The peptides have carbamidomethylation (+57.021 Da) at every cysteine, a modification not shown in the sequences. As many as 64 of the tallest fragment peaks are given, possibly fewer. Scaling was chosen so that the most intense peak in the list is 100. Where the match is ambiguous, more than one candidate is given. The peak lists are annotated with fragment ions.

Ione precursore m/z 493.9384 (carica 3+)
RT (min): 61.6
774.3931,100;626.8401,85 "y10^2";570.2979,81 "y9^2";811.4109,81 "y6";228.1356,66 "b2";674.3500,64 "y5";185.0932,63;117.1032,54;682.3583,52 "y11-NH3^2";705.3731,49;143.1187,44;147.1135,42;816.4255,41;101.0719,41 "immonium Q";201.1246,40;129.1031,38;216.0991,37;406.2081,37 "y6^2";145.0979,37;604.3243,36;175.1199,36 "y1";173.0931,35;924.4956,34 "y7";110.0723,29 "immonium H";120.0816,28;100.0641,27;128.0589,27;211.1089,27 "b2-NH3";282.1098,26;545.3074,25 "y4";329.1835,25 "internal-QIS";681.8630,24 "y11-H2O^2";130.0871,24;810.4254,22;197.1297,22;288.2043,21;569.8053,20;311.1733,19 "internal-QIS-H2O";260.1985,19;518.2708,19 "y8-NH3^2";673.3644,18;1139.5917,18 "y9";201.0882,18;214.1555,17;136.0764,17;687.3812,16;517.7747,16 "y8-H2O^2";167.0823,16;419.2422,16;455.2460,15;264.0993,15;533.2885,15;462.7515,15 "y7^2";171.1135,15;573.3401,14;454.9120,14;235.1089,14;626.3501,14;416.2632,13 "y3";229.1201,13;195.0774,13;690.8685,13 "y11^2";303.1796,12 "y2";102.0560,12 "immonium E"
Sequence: VQISQLHQ(deam)EIQR (prob. 99%)
Modifications: deamidation on Q8; Chemical formula: C63H106N20O21; Monoisotopic mass: 1478.7841 Da; Matched intensity: 43%; Protein match: Keratin, type II cytoskeletal 78 (KRT78, Q8N1N4); Protein positions: 327-338; Organism: Homo sapiens

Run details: The origin of the sample is Homo sapiens. Protein cleavage by trypsin. Ion dissociation was performed by HCD.